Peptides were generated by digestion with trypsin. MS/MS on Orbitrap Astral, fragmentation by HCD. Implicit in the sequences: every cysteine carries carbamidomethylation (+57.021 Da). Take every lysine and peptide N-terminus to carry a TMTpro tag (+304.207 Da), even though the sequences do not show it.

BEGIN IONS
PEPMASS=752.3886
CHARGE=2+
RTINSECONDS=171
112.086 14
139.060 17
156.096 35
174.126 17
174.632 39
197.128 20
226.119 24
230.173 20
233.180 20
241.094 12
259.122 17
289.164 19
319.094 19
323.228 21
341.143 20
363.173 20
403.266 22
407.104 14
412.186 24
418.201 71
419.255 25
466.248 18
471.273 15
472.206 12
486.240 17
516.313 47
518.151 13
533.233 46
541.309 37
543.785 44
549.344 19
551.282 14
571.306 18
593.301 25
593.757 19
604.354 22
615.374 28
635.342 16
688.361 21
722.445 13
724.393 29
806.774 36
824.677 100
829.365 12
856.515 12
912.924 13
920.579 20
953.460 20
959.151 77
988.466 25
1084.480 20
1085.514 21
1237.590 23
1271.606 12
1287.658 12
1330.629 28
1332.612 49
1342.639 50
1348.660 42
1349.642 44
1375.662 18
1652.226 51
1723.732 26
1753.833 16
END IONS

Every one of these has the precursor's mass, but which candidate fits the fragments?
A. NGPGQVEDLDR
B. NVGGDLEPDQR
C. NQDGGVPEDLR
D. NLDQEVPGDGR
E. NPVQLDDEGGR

Pick E, NPVQLDDEGGR. Matched ions (b and y): 2 for A, 3 for B, 2 for C, 2 for D and 9 for E.

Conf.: confident
Assigned peaks: {"y3": 289.164, "y4": 418.201, "y5": 533.233, "y9": 988.466, "y10": 1085.514, "b1": 419.255, "b2": 516.313, "b3": 615.374, "b5": 856.515, "Imm-R-NH3": 112.086}